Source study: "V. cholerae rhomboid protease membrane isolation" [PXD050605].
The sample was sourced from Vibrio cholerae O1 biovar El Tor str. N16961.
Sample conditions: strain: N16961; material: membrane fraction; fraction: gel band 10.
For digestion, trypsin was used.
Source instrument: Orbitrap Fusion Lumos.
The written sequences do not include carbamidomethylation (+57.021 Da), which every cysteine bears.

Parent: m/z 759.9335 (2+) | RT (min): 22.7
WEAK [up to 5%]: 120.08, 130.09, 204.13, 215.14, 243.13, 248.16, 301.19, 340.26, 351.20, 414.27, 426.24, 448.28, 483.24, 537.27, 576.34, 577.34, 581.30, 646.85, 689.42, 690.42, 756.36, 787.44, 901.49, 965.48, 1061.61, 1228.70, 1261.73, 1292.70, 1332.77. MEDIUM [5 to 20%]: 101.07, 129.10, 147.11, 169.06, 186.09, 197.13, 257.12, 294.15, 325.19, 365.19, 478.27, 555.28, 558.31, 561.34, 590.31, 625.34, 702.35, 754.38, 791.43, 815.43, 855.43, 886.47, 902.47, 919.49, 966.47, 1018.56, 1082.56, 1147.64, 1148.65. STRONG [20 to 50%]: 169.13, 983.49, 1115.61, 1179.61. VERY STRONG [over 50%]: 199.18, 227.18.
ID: ILIPVQTEFLAM[Oxidation]K (prob. 99%)
Theoretical neutral mass: 1517.8527 Da | Error: -0.2 ppm | Explained intensity: 79% | Bonds covered: 11 of 12 | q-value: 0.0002 | Organism: Vibrio cholerae | Neutral mass: 1517.852 Da
Interpreted peaks: 147.11 y1; 294.15 y2; 365.19 y3; 478.27 y4; 625.34 y5; 754.38 y6; 855.43 y7; 983.49 y8; 1082.56 y9; 1179.61 y10; 590.31 y10^2+; 1292.70 y11; 646.85 y11^2+; 227.18 b2; 340.26 b3; 129.10 y1-H2O; 130.09 y1-NH3; 301.19 y3-CH4SO; 414.27 y4-CH4SO; 561.34 y5-CH4SO; 791.43 y7-CH4SO; 919.49 y8-CH4SO; 965.48 y8-H2O; 966.47 y8-NH3; 483.24 y8-H2O^2+; 1018.56 y9-CH4SO; 1115.61 y10-CH4SO; 558.31 y10-CH4SO^2+; 581.30 y10-H2O^2+; 1228.70 y11-CH4SO; 199.18 a2; 169.13 int. PV-CO; 197.13 int. PV; 325.19 int. PVQ; 426.24 int. PVQT; 555.28 int. PVQTE; 702.35 int. PVQTEF; 101.07 imm. Q; 120.08 imm. F
Looks chimeric with: GQALSEQLIQSLTK [z=2] - 186.09 b2; 248.16 y2; 257.12 b3; 448.28 y4; 576.34 y5; 689.42 y6